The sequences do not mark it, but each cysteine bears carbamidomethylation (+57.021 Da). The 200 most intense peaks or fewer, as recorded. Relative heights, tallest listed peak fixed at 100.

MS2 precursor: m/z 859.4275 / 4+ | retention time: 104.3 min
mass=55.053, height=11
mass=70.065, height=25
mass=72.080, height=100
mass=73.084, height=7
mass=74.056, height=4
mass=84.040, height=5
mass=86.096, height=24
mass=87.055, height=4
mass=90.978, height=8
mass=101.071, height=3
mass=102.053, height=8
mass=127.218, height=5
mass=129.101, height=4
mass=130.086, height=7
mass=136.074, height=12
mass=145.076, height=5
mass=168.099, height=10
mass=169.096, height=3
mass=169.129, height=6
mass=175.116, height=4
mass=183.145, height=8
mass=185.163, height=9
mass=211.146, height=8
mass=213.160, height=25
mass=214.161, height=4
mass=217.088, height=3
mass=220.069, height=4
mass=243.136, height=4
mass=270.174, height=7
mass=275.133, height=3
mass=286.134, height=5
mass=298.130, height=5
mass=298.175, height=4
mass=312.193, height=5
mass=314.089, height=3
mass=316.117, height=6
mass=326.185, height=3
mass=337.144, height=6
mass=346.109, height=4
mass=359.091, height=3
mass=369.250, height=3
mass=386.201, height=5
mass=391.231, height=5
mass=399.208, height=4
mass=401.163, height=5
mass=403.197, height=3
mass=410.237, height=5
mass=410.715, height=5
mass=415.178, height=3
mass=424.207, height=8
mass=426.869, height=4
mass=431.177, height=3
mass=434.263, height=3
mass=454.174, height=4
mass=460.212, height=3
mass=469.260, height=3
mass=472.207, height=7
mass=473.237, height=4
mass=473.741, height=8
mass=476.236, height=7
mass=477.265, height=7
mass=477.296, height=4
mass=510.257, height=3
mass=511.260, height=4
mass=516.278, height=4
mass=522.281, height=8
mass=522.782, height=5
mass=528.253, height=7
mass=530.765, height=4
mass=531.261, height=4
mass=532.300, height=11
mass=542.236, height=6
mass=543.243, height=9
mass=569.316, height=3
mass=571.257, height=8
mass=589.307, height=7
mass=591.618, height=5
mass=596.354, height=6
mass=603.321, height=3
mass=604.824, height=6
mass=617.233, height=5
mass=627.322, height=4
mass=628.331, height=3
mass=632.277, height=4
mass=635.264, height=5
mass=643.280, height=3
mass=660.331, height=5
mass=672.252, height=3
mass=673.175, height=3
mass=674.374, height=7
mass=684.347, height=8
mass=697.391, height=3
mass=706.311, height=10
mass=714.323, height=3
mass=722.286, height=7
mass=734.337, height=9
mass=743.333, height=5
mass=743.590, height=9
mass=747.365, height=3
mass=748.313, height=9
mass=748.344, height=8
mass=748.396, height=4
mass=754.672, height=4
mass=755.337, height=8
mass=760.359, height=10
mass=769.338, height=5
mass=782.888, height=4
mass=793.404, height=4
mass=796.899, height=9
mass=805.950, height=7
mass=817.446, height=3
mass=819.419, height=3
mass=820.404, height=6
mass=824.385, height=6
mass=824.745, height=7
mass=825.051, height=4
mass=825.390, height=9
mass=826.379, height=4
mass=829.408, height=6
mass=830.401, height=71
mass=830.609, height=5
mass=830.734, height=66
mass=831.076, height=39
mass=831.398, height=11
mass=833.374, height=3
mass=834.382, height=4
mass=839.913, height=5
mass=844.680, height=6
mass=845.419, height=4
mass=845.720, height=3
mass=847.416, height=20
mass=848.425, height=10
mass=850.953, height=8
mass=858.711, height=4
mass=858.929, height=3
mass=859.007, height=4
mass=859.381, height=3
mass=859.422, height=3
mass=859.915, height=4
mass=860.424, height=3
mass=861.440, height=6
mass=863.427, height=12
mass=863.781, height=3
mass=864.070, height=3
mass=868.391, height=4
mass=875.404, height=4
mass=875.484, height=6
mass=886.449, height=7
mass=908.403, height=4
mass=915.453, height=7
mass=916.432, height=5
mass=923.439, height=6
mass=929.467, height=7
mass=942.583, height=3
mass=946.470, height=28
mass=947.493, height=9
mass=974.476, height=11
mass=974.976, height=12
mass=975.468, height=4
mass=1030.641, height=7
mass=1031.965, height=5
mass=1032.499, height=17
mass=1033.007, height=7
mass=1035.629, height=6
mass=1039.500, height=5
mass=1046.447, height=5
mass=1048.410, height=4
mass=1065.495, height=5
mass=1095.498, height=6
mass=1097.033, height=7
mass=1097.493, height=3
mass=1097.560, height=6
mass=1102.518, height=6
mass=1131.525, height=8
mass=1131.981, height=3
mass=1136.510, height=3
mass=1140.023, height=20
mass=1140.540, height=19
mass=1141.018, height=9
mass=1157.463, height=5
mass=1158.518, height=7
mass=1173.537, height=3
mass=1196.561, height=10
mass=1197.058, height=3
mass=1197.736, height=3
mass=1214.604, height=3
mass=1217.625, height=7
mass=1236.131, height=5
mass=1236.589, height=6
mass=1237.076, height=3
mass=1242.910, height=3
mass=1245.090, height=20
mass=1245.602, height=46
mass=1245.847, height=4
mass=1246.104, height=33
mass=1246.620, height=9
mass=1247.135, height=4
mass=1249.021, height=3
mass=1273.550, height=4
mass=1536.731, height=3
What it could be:
1) IVADEVGYVPLSEDTQQEMLDKLNSAIEEAK	0.90
Modifications: none; Monoisotopic mass: 3433.6810 Da; Share of listed intensity explained: 45%; Source protein: Phosphate ABC transporter periplasmic substrate-binding protein (pstS2, I3R759); Organism: Haloferax mediterranei; Neutral mass: 3433.681 Da
Assignments: 70.065 immonium P, 72.080 immonium V, 73.084 immonium V 13C, 86.096 immonium L/I, 87.055 immonium N, 101.071 immonium Q, 102.053 immonium E, 129.101 y_1-H2O, 130.086 y_1-NH3, 136.074 immonium Y, 185.163 a_2, 213.160 b_2, 214.161 b_2 13C, 298.175 internal-PLS, 386.201 internal-LNSA, 401.163 internal-DEVG, 415.178 internal-VADE, 476.236 y_4, 510.257 b_5-H2O, 528.253 b_5, 589.307 y_5, 627.322 b_6, 628.331 b_6 13C, 684.347 b_7, 760.359 y_20+++, 819.419 a_8, 829.408 b_8-H2O, 830.401 y_22+++, 830.734 y_22+++ 13C, 847.416 b_8, 848.425 b_8 13C, 859.422 prec++++, 861.440 y_8, 863.427 y_23+++, 915.453 y_16-NH3++, 946.470 b_9, 974.476 y_17++, 974.976 y_17++ 13C, 1131.525 y_20-NH3++, 1140.023 y_20++, 1196.561 y_21++, 1197.058 y_21++ 13C, 1217.625 y_11, 1236.589 y_22-NH3++, 1245.090 y_22++, 1245.602 y_22++ 13C, 1246.104 y_22++ 13C2

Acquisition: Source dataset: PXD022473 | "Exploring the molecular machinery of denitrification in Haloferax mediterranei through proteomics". organism=Haloferax mediterranei ATCC 33500. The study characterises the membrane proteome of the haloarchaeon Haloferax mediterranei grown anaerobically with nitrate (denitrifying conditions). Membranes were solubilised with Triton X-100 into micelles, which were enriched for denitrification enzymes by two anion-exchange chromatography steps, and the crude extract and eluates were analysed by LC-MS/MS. Recorded for this sample: strain: R-4 (ATCC 33500); material: membrane fraction (detergent micelles); genotype: wild type; treatment: anaerobic with 50 mM nitrate (denitrifying); time: 6 days anaerobic incubation; medium: 20% salt water with 0.5% yeast extract; extract: Triton X-100 solubilised membrane proteins; method: reversed-phase peptide LC, positive ESI QTOF, Auto MS/MS. Proteins were digested with trypsin. Note that fragmentation was by CID.